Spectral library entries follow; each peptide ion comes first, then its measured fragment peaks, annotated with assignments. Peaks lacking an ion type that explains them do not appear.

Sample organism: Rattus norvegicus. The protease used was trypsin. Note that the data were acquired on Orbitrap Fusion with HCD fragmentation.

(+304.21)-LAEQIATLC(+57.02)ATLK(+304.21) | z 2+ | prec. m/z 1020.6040
(305.215;532) "tag ion", (390.304;299) "a1", (418.299;760) "b1",
(451.320;999) "y1", (489.336;330) "b2", (564.404;314) "y2",
(590.385;95) "a3", (618.378;439) "b3", (665.452;234) "y3",
(736.488;213) "y4", (746.437;561) "b4", (859.521;422) "b5",
(896.518;169) "y5", (930.558;251) "b6", (1009.601;80) "y6",
(1013.594;166) "b7-H2O", (1031.606;191) "b7", (1110.654;129) "y7",
(1126.677;118) "b8-H2O", (1144.689;86) "b8", (1181.690;201) "y8",
(1294.771;123) "y9", (1304.720;57) "b9", (1622.916;64) "y12"
Conf.: near certain